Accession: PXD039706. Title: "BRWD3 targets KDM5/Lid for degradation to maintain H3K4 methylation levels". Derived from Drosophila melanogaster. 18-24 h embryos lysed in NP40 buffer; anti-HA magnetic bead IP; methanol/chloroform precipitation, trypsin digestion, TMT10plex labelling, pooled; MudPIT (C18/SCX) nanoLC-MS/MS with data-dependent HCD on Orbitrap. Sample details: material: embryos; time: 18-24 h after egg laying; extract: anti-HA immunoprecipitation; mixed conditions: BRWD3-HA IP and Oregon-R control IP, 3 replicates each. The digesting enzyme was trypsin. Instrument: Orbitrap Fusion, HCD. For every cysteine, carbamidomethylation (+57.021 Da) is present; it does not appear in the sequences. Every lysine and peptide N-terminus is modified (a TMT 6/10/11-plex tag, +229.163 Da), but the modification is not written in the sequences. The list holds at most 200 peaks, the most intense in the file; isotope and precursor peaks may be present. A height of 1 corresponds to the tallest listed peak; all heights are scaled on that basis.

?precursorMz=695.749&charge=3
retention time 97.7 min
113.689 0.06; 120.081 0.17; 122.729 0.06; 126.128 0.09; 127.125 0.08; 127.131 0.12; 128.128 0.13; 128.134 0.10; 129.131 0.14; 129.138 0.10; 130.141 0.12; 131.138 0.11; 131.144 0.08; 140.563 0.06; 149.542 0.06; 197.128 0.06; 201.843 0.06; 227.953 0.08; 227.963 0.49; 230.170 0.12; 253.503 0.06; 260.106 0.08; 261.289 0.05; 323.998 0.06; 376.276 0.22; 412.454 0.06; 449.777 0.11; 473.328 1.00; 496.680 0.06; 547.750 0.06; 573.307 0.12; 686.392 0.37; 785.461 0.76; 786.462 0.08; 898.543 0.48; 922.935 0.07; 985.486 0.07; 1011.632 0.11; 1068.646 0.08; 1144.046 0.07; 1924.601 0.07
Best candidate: IDDIVLLGATMQIPK
Conf.: 99%
Alternative assignments: none in contention
Modified residues: only the fixed ones; Monoisotopic mass: 2084.2321 Da; Explained intensity: 71%; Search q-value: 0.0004; From protein: LD21269p (Dmel\CG7182, Q9VSI1); Position in protein: 348-362; Protein's organism: Drosophila melanogaster; Precursor neutral mass: 2084.225 Da
Annotated peaks:
- y2, 473.33
- b5, 785.46
- b6, 898.54
- b4, 686.39
- y1, 376.28
- tag reporter, 129.13
- tag reporter, 128.13
- tag reporter, 130.14
- b3, 573.31
- tag ion, 230.17
- tag reporter, 127.13
- b7, 1011.63
- tag reporter, 131.14
- tag reporter, 128.13
- tag reporter, 129.14
- tag reporter, 126.13
- b5 M+1, 786.46
- b8, 1068.65
- int MQ, 260.11
- tag reporter, 127.13
- tag reporter, 131.14